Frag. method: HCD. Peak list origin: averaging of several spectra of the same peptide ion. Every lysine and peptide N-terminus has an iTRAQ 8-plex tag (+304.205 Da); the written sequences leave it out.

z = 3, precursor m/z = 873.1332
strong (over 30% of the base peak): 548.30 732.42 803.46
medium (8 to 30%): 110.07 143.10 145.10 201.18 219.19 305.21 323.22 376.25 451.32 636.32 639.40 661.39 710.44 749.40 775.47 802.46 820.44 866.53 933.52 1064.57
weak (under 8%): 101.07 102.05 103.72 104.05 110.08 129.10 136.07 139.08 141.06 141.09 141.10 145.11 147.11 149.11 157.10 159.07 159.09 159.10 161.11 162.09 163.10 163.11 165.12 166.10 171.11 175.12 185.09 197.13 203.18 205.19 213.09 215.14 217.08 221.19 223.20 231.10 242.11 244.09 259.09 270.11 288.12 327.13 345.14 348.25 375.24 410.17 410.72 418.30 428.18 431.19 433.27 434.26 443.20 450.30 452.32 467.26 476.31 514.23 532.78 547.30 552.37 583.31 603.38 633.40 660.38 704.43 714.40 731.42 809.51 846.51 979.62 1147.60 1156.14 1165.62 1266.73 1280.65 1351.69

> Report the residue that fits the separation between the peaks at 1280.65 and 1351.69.
Subtraction gives 71.04, which matches the residue mass of alanine (A) (71.04).

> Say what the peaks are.
y1 +K at 451.32, y2 +T at 552.37, y3 +S at 639.40, y4 +A at 710.44, y5 +V at 809.51, y6 +G at 866.53, y7 +I at 979.62, y10 +GTE at 1266.73, b1 +E at 434.26, b3 +SD at 636.32, b4 +L at 749.40, b5 +A at 820.44, b6 +L at 933.52, b7 +M at 1064.57, b8 +T at 1165.62, b9 +N[Deamidated] at 1280.65, b10 +A at 1351.69, y11-H2O^2 at 660.38, b8-H2O at 1147.60, internal N[Deamidated]AG at 244.09, internal TN[Deamidated]A-H2O at 270.11, internal TN[Deamidated]A at 288.12, internal TN[Deamidated]AG at 345.14, immonium E at 102.05, immonium M at 104.05, tag ion at 305.21, y1 iso1 at 452.32

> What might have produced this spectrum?
ESDLALMTN[Deamidated]AGTEIGVASTK, near certain

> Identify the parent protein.
Glutamine--fructose-6-phosphate aminotransferase [isomerizing] (glmS, P17169), residues 385 to 404.

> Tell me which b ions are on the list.
b1, b3, b4, b5, b6, b7, b8, b9 and b10.

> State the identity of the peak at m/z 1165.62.
m/z 1165.62 represents b8, namely the first 8 residues (ESDLALMT), charge 1+.